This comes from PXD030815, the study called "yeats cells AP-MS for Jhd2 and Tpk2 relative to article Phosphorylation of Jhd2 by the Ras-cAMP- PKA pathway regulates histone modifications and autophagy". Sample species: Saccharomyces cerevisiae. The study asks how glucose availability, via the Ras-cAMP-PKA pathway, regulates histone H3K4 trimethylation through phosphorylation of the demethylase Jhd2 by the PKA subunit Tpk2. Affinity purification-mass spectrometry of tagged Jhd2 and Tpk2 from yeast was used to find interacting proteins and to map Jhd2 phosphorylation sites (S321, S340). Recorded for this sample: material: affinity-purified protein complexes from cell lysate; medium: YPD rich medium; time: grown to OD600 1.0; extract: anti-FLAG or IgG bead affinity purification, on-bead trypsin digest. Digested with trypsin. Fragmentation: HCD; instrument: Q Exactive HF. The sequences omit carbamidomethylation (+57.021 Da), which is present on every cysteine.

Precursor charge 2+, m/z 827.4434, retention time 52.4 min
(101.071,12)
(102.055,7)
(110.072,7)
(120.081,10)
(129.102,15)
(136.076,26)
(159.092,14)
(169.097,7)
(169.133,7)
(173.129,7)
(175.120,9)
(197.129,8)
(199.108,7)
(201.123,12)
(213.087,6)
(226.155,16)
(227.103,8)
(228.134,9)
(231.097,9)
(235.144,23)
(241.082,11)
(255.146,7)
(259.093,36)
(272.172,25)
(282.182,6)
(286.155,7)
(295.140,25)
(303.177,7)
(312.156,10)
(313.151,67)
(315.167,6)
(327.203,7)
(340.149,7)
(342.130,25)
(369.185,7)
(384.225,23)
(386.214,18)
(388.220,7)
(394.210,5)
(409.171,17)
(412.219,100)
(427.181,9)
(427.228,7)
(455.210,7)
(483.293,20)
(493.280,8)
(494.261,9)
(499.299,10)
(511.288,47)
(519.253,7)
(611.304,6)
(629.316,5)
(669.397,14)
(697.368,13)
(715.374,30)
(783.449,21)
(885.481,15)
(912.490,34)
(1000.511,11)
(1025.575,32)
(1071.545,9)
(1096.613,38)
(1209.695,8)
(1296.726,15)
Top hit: EEVSLAIENGIINPR, confident
Theoretical neutral mass: 1652.8733 Da; Precursor error: -0.7 ppm; Matched intensity: 31%; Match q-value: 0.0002; Protein: Elongation factor 2 (EFT1, P32324); Species: Saccharomyces cerevisiae; Observed mass: 1652.872 Da; Termini: one end was not made by the enzyme; Residues whose order the peaks leave open: N9-I11
Assigned peaks:
175.12,y1
272.17,y2
386.21,y3
499.30,y4
783.45,y7
912.49,y8
1025.58,y9
1096.61,y10
1209.70,y11
1296.73,y12
259.09,b2
629.32,b6
255.15,y2-NH3
369.19,y3-NH3
241.08,b2-H2O
340.15,b3-H2O
427.18,b4-H2O
611.30,b6-H2O
102.06,a1
231.10,a2